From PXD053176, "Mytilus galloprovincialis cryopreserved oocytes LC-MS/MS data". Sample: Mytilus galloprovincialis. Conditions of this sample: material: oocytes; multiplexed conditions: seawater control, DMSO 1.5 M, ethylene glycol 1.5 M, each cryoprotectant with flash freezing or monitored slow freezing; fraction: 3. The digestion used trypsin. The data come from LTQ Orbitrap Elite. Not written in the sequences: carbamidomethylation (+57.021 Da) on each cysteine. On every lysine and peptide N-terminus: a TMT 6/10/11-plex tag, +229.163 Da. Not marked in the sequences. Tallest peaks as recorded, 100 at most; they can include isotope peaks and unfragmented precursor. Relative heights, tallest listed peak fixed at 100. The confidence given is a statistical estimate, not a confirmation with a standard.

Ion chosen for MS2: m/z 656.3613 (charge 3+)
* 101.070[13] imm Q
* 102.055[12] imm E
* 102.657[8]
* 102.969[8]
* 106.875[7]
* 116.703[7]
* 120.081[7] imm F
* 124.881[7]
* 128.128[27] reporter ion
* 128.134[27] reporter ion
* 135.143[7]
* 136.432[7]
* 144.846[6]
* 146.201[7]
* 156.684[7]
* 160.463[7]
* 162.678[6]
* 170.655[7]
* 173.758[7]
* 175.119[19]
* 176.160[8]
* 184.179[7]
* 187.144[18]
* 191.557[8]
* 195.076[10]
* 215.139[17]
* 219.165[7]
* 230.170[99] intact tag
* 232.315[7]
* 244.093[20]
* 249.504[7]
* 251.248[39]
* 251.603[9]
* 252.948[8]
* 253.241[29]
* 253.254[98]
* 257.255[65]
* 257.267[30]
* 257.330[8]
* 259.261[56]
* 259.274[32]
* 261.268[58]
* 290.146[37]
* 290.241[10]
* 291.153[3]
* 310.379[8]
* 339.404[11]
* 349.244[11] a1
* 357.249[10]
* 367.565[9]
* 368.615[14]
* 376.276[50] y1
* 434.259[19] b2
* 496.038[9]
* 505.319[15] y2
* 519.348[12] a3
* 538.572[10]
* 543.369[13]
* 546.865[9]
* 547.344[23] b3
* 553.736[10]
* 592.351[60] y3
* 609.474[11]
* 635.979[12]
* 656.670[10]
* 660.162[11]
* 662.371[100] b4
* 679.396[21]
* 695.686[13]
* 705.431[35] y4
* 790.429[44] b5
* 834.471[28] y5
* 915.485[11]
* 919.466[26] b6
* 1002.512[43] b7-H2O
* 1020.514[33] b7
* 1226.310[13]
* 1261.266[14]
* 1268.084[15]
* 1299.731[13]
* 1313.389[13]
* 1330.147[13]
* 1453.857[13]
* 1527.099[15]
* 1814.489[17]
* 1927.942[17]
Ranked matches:
1. FGLDQETIEISEK (confidence 99%)
PTMs: only the fixed ones | Molecular formula: C82[13C]8H145N17[15N]2O29 | Precursor mass error: -2.2 ppm | Intensity explained: 40% | Bond coverage: 11 of 12 | Neutral mass: 1966.062 Da | Order taken from the database: F1-G2